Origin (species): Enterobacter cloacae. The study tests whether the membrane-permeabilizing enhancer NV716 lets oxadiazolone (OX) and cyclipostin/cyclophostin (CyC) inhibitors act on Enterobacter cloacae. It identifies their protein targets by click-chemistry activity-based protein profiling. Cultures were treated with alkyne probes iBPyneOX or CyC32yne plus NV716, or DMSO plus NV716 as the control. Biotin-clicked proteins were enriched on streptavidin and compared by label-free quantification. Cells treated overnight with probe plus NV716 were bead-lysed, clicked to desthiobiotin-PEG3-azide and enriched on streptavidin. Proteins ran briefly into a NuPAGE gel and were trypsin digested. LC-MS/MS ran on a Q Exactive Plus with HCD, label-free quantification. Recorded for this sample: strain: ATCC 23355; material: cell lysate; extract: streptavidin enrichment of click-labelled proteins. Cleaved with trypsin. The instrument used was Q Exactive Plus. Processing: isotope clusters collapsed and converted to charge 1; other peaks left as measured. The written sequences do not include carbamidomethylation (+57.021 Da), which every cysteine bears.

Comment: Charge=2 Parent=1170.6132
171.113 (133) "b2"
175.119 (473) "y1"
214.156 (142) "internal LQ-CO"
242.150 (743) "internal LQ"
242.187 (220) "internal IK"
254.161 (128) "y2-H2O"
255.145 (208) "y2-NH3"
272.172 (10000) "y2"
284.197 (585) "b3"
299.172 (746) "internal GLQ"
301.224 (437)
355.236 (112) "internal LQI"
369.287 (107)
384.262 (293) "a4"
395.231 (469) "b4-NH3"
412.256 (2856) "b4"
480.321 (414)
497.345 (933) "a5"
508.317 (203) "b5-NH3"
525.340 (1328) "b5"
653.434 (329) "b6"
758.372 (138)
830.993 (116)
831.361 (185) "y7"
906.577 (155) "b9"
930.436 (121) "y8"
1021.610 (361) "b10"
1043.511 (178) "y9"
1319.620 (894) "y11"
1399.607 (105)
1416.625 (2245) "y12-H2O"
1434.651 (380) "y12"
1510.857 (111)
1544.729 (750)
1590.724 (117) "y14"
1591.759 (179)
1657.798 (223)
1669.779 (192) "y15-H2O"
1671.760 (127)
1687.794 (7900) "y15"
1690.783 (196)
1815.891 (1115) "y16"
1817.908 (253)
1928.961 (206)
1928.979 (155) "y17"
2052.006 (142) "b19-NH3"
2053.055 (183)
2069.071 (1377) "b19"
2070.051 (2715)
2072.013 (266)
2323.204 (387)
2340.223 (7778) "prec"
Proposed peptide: LGLQIKPGVDFEIVNNESDPR (very strong)
PTMs: none
Chemical formula: C103H166N28O34
Theoretical neutral mass: 2339.2121 Da
Explained intensity: 86%
Bond coverage: 13 of 20
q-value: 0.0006
Neutral mass: 2339.212 Da